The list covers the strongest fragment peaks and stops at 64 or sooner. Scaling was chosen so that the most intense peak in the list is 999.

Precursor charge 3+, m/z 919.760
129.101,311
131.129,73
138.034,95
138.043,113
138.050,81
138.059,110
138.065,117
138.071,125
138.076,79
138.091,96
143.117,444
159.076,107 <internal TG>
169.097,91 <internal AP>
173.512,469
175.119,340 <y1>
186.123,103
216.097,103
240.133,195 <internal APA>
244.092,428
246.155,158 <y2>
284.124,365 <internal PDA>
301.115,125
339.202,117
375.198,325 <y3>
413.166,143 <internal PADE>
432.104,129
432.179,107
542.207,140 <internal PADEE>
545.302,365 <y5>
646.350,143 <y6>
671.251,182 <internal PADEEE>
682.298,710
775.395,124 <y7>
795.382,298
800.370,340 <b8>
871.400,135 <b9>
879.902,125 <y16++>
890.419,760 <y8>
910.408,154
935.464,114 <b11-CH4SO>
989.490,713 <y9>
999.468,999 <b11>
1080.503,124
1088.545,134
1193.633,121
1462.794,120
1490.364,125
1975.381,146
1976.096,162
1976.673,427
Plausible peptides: {"AM[+15.9949]RPDAAAAGAPADEEEVVDETGIEAR": 0.90}
Mods: oxidation on M2 | Measured neutral mass: 2756.258 Da | Order taken from the database: A1-A8, G10-A11, P12-V18, G23-I24

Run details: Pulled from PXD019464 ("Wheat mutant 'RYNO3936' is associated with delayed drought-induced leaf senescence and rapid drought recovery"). This one is from Triticum aestivum. Sample details: material: leaf. Digestion of the proteins employed trypsin. Run on Orbitrap Fusion.